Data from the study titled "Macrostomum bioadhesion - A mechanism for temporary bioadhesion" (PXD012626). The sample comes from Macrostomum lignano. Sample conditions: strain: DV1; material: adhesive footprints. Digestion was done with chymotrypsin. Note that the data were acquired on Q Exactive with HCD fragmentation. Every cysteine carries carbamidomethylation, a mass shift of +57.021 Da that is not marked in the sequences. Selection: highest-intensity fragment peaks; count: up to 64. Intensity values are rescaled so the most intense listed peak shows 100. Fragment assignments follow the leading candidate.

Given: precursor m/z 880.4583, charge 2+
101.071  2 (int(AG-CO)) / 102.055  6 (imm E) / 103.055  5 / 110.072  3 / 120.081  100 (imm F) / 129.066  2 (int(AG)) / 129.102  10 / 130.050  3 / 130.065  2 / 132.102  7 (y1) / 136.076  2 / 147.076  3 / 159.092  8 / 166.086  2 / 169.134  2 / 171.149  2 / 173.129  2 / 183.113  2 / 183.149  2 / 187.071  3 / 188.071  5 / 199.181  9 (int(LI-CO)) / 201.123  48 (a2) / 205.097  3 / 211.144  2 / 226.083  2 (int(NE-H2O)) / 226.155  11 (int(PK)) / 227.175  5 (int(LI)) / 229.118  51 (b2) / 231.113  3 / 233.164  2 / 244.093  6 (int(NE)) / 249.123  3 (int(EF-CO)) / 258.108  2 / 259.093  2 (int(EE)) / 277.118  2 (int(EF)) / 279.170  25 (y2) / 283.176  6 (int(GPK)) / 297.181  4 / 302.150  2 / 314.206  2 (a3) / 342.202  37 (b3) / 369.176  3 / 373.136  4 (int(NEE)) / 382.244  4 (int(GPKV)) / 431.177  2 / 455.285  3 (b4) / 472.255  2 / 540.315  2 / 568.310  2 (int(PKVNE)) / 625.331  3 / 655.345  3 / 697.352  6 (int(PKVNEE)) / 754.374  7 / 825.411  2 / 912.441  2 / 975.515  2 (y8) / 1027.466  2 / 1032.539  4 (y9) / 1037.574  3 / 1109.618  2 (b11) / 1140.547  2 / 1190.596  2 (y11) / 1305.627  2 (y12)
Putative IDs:
1. DLIIDSAGPKVNEEFL [0.99]
Formula: C79H126N18O27
Precursor mass error: -1.1 ppm
Explained intensity: 77%
Backbone bonds with an ion: 9 of 15
Observed mass: 1758.902 Da
Residues the ladder does not order: D1-L2, S6-A7, P9-V11, N12-E14